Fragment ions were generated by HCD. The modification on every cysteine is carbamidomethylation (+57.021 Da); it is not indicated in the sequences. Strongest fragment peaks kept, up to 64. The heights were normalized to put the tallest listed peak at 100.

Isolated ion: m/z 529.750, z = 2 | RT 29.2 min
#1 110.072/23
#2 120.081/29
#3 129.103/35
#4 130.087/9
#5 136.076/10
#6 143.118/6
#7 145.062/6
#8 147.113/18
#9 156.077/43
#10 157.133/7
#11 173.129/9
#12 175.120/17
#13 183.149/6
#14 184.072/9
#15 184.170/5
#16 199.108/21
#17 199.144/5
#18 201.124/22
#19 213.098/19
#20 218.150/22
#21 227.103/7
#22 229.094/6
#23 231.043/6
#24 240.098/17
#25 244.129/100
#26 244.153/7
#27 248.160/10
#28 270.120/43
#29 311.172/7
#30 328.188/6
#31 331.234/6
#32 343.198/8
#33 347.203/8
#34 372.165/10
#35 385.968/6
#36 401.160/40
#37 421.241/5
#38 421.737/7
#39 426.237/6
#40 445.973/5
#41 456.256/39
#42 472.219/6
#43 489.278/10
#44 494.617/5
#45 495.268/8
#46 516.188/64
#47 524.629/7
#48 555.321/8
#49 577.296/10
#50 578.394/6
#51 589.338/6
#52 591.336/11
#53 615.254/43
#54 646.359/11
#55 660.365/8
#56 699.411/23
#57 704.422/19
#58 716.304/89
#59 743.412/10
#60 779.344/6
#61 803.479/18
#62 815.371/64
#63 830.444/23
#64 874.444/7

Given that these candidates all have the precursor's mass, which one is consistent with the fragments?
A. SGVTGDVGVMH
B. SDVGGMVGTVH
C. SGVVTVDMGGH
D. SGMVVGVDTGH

C. A count of matched b and y ions gives 4 for A, 1 for B, 11 for C and 3 for D.

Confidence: 99%
What each peak is: 110.072 = immonium H; 145.062 = b2; 156.077 = y1; 173.129 = internal-VT-CO; 199.144 = internal-VV; 201.124 = internal-VT; 213.098 = y2; 244.129 = b3; 270.120 = y3; 343.198 = b4; 401.160 = y4; 426.237 = b5-H2O; 516.188 = y5; 615.254 = y6; 716.304 = y7; 815.371 = y8